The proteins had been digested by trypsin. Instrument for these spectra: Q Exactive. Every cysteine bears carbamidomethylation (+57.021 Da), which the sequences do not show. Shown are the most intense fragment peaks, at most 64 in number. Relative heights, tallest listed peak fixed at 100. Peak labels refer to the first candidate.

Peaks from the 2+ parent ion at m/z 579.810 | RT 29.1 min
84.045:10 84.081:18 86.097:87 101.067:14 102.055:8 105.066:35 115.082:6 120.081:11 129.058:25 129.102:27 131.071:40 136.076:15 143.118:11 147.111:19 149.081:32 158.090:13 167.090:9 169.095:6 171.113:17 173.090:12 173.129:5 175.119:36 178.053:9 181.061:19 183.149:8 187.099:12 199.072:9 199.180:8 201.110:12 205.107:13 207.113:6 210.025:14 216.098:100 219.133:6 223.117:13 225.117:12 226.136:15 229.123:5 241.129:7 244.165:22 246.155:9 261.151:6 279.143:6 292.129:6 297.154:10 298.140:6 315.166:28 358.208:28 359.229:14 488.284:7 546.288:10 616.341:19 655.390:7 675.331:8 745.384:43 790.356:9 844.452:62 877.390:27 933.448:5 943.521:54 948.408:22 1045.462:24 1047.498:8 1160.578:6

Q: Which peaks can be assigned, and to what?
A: 175.119: y1 +R, 246.155: y2 +A, 488.284: y4 +EI, 616.341: y5 +Q, 745.384: y6 +E, 844.452: y7 +V, 943.521: y8 +V, 216.098: b2 +SQ, 315.166: b3 +V, 158.090: y1-NH3, 199.072: b2-NH3, 297.154: b3-H2O, 298.140: b3-NH3, 84.045: immonium E-H2O, 86.097: immonium L/I, 102.055: immonium E

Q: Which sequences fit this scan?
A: SQVVEQEIAR
Confidence in the match: very high